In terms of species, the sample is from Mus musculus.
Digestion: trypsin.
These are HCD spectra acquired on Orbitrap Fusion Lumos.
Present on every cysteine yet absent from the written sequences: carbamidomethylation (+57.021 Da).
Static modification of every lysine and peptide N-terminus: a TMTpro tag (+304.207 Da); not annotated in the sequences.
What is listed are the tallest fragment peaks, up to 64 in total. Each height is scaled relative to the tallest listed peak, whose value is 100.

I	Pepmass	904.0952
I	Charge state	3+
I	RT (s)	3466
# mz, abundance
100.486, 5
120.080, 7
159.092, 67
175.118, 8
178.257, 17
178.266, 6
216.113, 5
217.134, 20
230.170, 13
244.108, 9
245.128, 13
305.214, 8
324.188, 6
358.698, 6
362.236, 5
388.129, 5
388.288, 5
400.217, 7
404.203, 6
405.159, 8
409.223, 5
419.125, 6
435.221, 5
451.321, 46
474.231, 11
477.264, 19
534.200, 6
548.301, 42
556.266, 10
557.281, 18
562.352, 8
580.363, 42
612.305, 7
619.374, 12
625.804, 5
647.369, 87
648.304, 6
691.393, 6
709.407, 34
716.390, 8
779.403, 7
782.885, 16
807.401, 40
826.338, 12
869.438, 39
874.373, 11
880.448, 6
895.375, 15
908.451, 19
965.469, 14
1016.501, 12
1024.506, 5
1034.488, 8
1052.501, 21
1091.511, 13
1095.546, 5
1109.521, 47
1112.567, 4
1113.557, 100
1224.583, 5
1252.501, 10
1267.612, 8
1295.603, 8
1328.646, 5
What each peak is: 451.321 = y1 +K, 580.363 = y2 +E, 709.407 = y3 +E, 869.438 = y4 +C, 435.221 = y4++, 1016.501 = y5 +F, 1113.557 = y6 +P, 557.281 = y6++, 1328.646 = y8 +SQ, 362.236 = b1 +G, 477.264 = b2 +D, 548.301 = b3 +A, 647.369 = b4 +V, 807.401 = b5 +C, 908.451 = b6 +T, 965.469 = b7 +G, 1052.501 = b8 +S, 1109.521 = b9 +G, 1295.603 = b10 +W, 562.352 = y2-H2O, 691.393 = y3-H2O, 1095.546 = y6-H2O, 1224.583 = y7-NH3, 612.305 = y7-H2O++, 1034.488 = b8-H2O, 1091.511 = b9-H2O, 619.374 = a4, 779.403 = a5, 880.448 = a6, 1024.506 = a8, 1267.612 = a10, 216.113 = GW-CO internal, 217.134 = PF-CO internal, 244.108 = GW internal, 245.128 = PF internal, 405.159 = PFC internal, 419.125 = CEE internal, 534.200 = PFCE internal, 120.080 = immonium F, 159.092 = immonium W, 305.214 = whole tag
Hits:
* GDAVCTGSGWSSQPFCEEK - 0.99
Modifications: only the fixed ones
Formula: C103[13C]14H178N26[15N]4O39S2
Theoretical neutral mass: 2709.2660 Da
Mass error: -0.8 ppm
Bond coverage: 17 of 18
Protein: Complement factor H (Cfh, P06909)
Residues: 247-265
Species: Mus musculus
Observed mass: 2709.264 Da